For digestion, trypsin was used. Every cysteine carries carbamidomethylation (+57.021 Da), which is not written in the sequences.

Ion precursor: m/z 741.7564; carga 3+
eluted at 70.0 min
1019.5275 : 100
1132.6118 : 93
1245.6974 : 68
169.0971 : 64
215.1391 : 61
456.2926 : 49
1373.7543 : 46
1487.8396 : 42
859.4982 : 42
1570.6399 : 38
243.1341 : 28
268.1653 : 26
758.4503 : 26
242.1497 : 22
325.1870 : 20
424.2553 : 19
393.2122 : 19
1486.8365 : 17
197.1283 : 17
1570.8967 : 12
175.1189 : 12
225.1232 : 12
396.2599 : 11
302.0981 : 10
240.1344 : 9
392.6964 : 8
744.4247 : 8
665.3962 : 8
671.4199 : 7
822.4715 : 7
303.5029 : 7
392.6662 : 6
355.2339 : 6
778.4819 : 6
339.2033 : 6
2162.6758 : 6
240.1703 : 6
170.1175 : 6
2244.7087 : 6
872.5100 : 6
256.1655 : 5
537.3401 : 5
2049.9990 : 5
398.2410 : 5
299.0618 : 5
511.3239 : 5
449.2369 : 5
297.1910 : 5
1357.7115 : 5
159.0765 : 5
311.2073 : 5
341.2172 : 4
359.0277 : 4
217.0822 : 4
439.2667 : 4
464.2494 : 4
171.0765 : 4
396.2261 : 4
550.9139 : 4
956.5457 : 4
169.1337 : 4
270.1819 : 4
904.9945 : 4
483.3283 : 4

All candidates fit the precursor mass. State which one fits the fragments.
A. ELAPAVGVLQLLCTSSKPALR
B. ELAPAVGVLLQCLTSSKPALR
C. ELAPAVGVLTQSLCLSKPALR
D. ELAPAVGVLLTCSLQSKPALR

ELAPAVGVLQLLCTSSKPALR, labeled A. Counting the matched b and y ions gives 11 for A, 9 for B, 6 for C and 6 for D.

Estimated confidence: 99%
Peak identities:
  169.0971 int AP
  175.1189 y1
  215.1391 a2
  225.1232 b2-H2O
  240.1344 int APA
  242.1497 int LQ
  243.1341 b2
  256.1655 int VGV
  268.1653 int PAV
  270.1819 int GVL
  297.1910 int KPA
  325.1870 int PAVG
  339.2033 int APAV
  341.2172 int VLQ
  355.2339 int LQL
  393.2122 b4-H2O
  398.2410 int GVLQ
  424.2553 int PAVGV
  439.2667 y4-NH3
  456.2926 y4
  464.2494 b5-H2O
  537.3401 int PAVGVL
  671.4199 y6
  758.4503 y7
  859.4982 y8
  1019.5275 y9
  1132.6118 y10
  1245.6974 y11
  1373.7543 y12
  1486.8365 y13